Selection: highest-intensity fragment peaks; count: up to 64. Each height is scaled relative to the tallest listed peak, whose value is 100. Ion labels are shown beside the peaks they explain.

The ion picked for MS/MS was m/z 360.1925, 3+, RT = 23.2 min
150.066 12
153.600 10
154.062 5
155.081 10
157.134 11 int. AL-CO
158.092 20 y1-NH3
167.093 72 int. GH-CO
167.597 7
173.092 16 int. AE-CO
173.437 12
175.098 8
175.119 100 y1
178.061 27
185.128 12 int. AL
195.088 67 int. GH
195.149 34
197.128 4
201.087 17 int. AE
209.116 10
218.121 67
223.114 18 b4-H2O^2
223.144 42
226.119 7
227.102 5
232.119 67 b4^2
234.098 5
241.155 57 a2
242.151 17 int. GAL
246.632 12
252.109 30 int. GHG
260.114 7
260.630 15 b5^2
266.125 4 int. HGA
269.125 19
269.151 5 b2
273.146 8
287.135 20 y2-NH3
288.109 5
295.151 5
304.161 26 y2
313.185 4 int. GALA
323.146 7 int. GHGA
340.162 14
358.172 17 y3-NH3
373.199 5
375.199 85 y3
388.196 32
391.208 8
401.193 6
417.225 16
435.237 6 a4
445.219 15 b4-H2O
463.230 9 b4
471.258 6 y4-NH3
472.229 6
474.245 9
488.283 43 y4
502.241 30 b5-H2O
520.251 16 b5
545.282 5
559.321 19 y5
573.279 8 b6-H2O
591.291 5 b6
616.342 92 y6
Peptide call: (+26.02)-EIGHGALAER 85%
Error: -1.0 ppm; Explained intensity: 69%; Bond coverage: 7 of 9; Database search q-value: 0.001; From protein: Polyribonucleotide nucleotidyltransferase (pnp, Q18BI4); Position in protein: 402-411; Taxon: Clostridioides difficile; Measured neutral mass: 1077.556 Da; Stretches of unproven order: E1-I2, G3-H4

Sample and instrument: This sample is of Clostridioides difficile 630 origin. Recorded for this sample: strain: 630; material: cell lysate; extract: RNA-bait pull-down eluate (streptavidin beads). The peptides result from digestion with trypsin. MS2 spectra: HCD, acquired on Orbitrap Fusion.